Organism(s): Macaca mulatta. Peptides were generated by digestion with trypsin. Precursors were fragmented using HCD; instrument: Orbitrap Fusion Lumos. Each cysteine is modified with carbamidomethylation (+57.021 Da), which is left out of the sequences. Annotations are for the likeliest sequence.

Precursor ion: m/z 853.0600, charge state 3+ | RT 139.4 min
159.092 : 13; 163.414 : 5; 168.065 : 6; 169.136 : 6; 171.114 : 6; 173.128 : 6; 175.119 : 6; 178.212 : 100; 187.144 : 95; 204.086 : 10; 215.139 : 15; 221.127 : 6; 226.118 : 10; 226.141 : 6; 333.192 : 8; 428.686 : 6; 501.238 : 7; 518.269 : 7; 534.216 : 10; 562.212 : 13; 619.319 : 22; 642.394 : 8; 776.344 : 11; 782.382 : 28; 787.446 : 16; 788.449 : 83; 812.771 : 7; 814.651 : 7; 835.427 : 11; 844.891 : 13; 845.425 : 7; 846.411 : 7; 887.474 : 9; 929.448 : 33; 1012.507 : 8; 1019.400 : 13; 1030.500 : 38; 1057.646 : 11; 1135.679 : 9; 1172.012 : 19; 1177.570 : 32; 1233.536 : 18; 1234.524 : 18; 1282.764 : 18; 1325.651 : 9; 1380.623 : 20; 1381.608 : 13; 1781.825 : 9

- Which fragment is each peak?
  - 333.192: y(2)
- 518.269: y(4)
- 619.319: y(5)
- 782.382: y(6)
- 929.448: y(7)
- 1030.500: y(8)
- 1177.570: y(9)
- 1781.825: y(14)
- 1172.012: y(18)²⁺
- 215.139: b(2)
- 776.344: b(6)
- 1233.536: b(10)
- 1380.623: b(11)
- 501.238: y(4)-NH3
- 187.144: a(2)
- 159.092: immonium W

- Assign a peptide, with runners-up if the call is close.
  TICTYHPSCLFFTFYTNAWK (0.99)

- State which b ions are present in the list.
  b2, b6, b10 and b11.